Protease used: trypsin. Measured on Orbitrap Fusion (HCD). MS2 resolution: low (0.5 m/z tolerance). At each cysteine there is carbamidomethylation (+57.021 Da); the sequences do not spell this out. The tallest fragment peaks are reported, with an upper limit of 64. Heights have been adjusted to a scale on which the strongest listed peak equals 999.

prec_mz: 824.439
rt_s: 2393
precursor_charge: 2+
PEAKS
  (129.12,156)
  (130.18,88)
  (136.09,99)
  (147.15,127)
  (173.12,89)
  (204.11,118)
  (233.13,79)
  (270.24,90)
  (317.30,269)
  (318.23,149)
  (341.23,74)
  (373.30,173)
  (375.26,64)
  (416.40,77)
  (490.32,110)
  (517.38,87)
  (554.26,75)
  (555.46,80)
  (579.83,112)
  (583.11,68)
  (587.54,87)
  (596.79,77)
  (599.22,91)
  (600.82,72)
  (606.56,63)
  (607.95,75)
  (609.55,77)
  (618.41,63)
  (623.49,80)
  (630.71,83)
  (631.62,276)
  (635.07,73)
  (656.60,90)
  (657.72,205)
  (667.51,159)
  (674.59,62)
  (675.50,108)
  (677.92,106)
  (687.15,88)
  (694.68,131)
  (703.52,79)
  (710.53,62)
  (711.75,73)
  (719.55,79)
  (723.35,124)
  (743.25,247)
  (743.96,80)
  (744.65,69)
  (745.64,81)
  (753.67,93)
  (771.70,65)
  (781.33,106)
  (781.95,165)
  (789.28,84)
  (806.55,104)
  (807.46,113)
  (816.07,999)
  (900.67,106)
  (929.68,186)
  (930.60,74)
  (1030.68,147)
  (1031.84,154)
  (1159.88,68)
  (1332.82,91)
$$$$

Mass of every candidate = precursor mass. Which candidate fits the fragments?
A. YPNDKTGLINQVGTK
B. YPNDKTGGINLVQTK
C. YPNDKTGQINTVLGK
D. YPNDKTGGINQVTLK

Answer C: YPNDKTGQINTVLGK. Count the b and y ions that match: 10 for A, 11 for B, 17 for C and 10 for D.

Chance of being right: 99%
Assigned peaks: 129.12 is y1-H2O | 147.15 is y1 | 204.11 is y2 | 233.13 is a2 | 317.30 is y3 | 375.26 is b3 | 416.40 is y4 | 490.32 is b4 | 517.38 is y5 | 579.83 is y11²⁺ | 618.41 is b5 | 694.68 is y13²⁺ | 719.55 is b6 | 744.65 is y7 | 929.68 is y9 | 930.60 is y9 13C | 1030.68 is y10